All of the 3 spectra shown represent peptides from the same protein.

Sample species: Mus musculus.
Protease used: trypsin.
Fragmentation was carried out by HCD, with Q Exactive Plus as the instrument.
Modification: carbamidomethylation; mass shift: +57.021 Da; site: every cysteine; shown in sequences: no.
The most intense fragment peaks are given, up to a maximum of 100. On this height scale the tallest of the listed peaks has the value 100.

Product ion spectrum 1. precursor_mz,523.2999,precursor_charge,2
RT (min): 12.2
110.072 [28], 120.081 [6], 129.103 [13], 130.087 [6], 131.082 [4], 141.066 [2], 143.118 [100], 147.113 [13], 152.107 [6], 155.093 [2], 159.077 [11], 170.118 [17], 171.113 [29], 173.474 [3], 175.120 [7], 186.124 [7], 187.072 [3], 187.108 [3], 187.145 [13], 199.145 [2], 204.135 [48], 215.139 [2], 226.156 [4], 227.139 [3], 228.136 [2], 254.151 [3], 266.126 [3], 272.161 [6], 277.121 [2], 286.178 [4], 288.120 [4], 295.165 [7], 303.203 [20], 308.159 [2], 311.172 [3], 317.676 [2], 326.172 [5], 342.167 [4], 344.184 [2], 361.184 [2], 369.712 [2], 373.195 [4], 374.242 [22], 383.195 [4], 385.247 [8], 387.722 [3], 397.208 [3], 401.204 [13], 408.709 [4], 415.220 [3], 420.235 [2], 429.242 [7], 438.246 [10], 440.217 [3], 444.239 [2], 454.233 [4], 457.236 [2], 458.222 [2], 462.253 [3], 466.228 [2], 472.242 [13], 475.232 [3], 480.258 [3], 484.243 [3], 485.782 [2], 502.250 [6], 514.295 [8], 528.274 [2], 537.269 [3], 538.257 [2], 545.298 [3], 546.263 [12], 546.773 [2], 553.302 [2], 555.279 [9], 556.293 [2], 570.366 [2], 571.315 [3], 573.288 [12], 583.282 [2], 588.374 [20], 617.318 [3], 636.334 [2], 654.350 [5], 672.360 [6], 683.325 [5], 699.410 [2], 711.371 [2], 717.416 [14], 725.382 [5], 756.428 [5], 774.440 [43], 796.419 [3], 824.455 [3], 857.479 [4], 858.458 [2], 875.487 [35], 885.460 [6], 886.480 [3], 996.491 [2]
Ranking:
  GLTGEK(hib)AVGK (prob. 0.90)
Assignments: y1-H2O+ (129.103), y1-NH3+ (130.087), int. TG-CO (131.082), int. TG-H2O (141.066), a2+ (143.118), y1+ (147.113), int. TG (159.077), b2+ (171.113), y2-H2O+ (186.124), int. GE (187.072), y2-NH3+ (187.108), int. LT-CO (187.145), y2+ (204.135), int. LT (215.139), int. AVG (228.136), b3-H2O+ (254.151), b3+ (272.161), y3-NH3+ (286.178), int. TGE (288.120), y3+ (303.203), b4-H2O+ (311.172), int. EK(hib)-H2O (326.172), int. EK(hib) (344.184), y4+ (374.242), int. GEK(hib)-H2O (383.195), int. K(hib)AV (385.247), y7++ (387.722), int. EK(hib)A-H2O (397.208), int. GEK(hib) (401.204), int. EK(hib)A (415.220), y8-H2O++ (429.242), y8++ (438.246), b5-H2O+ (440.217), b5+ (458.222), int. GEK(hib)A (472.242), y9-H2O++ (485.782), int. TGEK(hib) (502.250), parent-H2O++ (514.295), y5+ (588.374), b6-H2O+ (654.350), b6+ (672.360), y6-H2O+ (699.410), y6+ (717.416), b7-H2O+ (725.382), y7-H2O+ (756.428), y7+ (774.440), b8-H2O+ (824.455), y8-H2O+ (857.479), y8-NH3+ (858.458), y8+ (875.487)

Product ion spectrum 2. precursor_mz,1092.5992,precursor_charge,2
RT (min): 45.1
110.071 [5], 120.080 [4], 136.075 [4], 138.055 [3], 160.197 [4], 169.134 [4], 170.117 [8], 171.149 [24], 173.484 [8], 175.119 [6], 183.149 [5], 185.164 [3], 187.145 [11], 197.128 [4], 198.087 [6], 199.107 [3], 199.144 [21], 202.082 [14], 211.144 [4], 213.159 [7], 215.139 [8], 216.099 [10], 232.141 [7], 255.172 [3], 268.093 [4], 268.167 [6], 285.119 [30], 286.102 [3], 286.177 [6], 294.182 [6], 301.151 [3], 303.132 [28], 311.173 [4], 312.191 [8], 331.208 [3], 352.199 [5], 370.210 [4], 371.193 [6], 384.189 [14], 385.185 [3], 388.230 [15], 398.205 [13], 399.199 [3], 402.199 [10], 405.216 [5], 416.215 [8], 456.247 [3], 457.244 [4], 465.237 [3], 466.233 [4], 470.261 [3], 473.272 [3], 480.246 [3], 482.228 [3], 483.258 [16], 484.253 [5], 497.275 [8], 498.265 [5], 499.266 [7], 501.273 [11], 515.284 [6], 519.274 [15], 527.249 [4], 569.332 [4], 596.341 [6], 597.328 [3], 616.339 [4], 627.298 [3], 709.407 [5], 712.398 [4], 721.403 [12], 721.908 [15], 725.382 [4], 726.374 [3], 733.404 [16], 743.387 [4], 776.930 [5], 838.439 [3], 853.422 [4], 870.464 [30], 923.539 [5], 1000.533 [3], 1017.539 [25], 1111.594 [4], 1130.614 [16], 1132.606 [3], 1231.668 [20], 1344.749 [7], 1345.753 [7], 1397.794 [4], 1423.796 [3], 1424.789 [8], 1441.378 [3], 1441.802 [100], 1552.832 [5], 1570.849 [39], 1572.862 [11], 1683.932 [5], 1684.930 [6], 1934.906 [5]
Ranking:
  VVSNTIEPLTLFHK(hib)MGVGR (prob. 0.90)
Assignments: imm H (110.071), imm F (120.080), a2+ (171.149), y1+ (175.119), int. PL-CO (183.149), int. TI-CO (187.145), int. TI-H2O (197.128), int. NT-H2O (198.087), b2+ (199.144), int. SN (202.082), int. PL (211.144), int. TI (215.139), int. NT (216.099), y2+ (232.141), b3-H2O+ (268.167), int. SNT-H2O (285.119), b3+ (286.177), int. PLT-H2O (294.182), int. VSN (301.151), int. SNT (303.132), int. PLT (312.191), y3+ (331.208), int. HK(hib) (352.199), y4+ (388.230), int. VSNT (402.199), int. SNTI (416.215), a5+ (473.272), b5-H2O+ (483.258), int. FHK(hib) (499.266), b5+ (501.273), y5+ (519.274), b6-H2O+ (596.341), b6-NH3+ (597.328), y10++ (616.339), int. PLTLFH (709.407), y12-H2O++ (712.398), y12++ (721.403), y12++ isotope (721.908), b7-H2O+ (725.382), b7-NH3+ (726.374), y6+ (733.404), b7+ (743.387), y13-H2O++ (776.930), y7+ (870.464), y8+ (1017.539), y9+ (1130.614), y10+ (1231.668), y11+ (1344.749), y11+ isotope (1345.753), y12-H2O+ (1423.796), y12-NH3+ (1424.789), y12+ (1441.802), y13-H2O+ (1552.832), y13+ (1570.849), y14+ (1683.932), y14+ isotope (1684.930)

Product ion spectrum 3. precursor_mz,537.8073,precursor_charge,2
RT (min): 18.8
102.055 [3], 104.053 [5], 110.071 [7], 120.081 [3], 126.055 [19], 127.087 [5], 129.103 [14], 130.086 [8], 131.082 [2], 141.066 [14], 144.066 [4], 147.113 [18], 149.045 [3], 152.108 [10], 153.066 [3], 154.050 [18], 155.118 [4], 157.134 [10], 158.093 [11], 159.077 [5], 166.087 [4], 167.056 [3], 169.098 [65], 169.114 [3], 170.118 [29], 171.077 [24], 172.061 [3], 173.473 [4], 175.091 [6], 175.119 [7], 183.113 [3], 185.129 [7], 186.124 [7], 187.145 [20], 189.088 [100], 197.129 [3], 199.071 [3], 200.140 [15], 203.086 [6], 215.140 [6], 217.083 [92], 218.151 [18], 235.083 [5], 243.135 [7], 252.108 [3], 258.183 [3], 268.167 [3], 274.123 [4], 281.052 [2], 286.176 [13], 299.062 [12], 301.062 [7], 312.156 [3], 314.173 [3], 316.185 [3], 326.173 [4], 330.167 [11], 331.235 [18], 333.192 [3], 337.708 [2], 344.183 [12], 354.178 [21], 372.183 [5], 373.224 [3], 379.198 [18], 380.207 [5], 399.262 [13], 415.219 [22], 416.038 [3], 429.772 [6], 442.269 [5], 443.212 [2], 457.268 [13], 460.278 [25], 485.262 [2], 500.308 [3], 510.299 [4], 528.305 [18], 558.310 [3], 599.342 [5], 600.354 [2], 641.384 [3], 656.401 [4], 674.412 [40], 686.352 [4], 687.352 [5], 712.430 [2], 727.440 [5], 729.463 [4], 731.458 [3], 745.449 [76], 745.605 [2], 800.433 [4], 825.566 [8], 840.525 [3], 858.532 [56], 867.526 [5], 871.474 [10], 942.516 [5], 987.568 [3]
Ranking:
  SELAK(hib)ELAK (prob. 0.90)
Assignments: imm E (102.055), y1-H2O+ (129.103), y1-NH3+ (130.086), y1+ (147.113), int. LA-CO (157.134), int. LA (185.129), a2+ (189.088), b2-H2O+ (199.071), y2-H2O+ (200.140), int. EL-CO (215.140), b2+ (217.083), y2+ (218.151), int. EL (243.135), int. AK(hib)-CO (258.183), int. AK(hib) (286.176), b3-H2O+ (312.156), int. ELA (314.173), int. K(hib)E-CO (316.185), int. K(hib)E-H2O (326.173), b3+ (330.167), y3+ (331.235), y5++ (337.708), int. K(hib)E (344.183), y6++ (373.224), int. LAK(hib) (399.262), int. AK(hib)E (415.219), y7++ (429.772), y4-H2O+ (442.269), int. K(hib)EL (457.268), y4+ (460.278), int. ELAK(hib) (528.305), y5-H2O+ (656.401), y5+ (674.412), y6-H2O+ (727.440), y6+ (745.449), y7-H2O+ (840.525), y7+ (858.532), y8+ (987.568)

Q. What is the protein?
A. Microtubule-associated protein 1A (Map1a, Q9QYR6).